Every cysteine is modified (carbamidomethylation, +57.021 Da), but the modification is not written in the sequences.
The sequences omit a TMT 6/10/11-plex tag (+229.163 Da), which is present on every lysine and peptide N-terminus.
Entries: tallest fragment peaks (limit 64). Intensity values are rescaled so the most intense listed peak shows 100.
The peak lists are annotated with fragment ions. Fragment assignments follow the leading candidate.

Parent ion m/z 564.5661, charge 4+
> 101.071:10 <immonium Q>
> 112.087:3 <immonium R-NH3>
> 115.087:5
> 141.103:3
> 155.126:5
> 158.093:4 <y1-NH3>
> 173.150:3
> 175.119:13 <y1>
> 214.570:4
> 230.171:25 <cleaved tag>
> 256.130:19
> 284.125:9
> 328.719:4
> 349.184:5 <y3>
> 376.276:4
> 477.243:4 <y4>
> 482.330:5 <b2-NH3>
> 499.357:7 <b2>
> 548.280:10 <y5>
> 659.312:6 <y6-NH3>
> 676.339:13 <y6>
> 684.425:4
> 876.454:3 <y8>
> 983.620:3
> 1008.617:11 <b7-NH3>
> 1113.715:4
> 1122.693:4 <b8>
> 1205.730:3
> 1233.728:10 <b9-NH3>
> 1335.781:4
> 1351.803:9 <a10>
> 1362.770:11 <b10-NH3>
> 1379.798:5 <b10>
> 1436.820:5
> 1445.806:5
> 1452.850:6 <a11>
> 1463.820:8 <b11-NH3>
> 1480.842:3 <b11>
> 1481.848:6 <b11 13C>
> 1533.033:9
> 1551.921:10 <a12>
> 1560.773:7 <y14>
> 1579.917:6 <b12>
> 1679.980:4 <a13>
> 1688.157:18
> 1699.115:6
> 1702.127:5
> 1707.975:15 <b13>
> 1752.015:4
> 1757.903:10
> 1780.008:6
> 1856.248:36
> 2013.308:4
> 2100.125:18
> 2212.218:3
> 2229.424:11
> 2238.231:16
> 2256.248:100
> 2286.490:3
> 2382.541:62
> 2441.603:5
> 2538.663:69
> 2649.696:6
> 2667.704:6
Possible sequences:
- LRPVSSRPQETVQAQSSR (99%)
Monoisotopic mass: 2254.2345 Da
Precursor error: +0.4 ppm
Intensity explained: 32%
Bonds covered: 10 of 17
Organism: Homo sapiens
Residues whose order the peaks leave open: L1-R2, P3-V4, S5-P8, Q9-E10

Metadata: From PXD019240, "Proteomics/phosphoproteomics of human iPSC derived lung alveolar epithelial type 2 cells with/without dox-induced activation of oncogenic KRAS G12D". The sample analysed here came from Homo sapiens. The sample: strain: iPSC line with NKX2-1 GFP and SFTPC tdTomato reporters; material: iPSC-derived alveolar epithelial type 2 cells; genotype: doxycycline-inducible KRAS G12D in AAVS1; extract: whole proteome; tmt mix: doxycycline vs vehicle. The protease used was trypsin. Data were collected on Q Exactive HF-X. Multiply charged fragments may be listed at their singly charged m/z, since the data were charge-deconvoluted.